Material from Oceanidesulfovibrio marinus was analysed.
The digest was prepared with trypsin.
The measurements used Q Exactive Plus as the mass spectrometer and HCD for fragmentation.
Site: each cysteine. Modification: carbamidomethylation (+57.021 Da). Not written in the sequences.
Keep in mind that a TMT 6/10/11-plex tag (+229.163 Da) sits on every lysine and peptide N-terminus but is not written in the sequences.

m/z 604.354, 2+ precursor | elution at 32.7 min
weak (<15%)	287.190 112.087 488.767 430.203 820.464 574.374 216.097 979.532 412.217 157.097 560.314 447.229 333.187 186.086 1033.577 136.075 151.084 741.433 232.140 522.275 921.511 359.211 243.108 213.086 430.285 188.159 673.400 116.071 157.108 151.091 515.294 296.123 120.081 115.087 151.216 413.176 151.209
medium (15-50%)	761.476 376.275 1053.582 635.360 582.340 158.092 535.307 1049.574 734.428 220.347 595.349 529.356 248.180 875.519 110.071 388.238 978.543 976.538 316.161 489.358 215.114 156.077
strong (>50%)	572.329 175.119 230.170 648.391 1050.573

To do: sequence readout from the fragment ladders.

The precursor appears at m/z 604.354 with charge 2+; its neutral mass is 1206.693 Da.

y fragments, read from the C-terminus, starting with one water and one proton (19.018):
y1 175.119: +156.101 = R
y2 232.140: +57.021 = G
y3 333.187: +101.047 = T
y4 447.229: +114.042 = N
y5 560.314: +113.085 = L/I
y6 673.400: +113.086 = L/I
y7 820.464: +147.064 = F
y8 921.511: +101.047 = T
Beyond the last y ion, up to the whole peptide (MH+): 286.19 = G with the terminal +229.16

b-ion ladder, read starting at the N-terminus, from a single proton (1.007):
b1 287.190: +286.183 = G with the terminal +229.16
b2 388.238: +101.048 = T
b3 535.307: +147.069 = F
b4 648.391: +113.084 = L/I
b5 761.476: +113.085 = L/I
b6 875.519: +114.043 = N
b8 1033.577: +158.058 = a gap that may be A + S, or G + T (this step gives no order)
Last b -> MH+ - H2O (whole peptide): 156.11 = R

The matching sequence is GTFLINTGR, which has a calculated mass of 1206.692 Da. The masses do not tell L from I, so that choice is not read from the ladders.

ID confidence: firm, 99%
Annotated peaks: 112.087 = Imm-R-NH3, 120.081 = Imm-F, 157.108 = y1-H2O, 158.092 = y1-NH3, 175.119 = y1, 215.114 = y2-NH3, 230.170 = intact tag, 232.140 = y2, 287.190 = b1, 316.161 = y3-NH3, 333.187 = y3, 388.238 = b2, 430.203 = y4-NH3, 447.229 = y4, 535.307 = b3, 560.314 = y5, 595.349 = prec-H2O(2+), 648.391 = b4, 673.400 = y6, 761.476 = b5, 820.464 = y7, 875.519 = b6, 921.511 = y8, 1033.577 = b8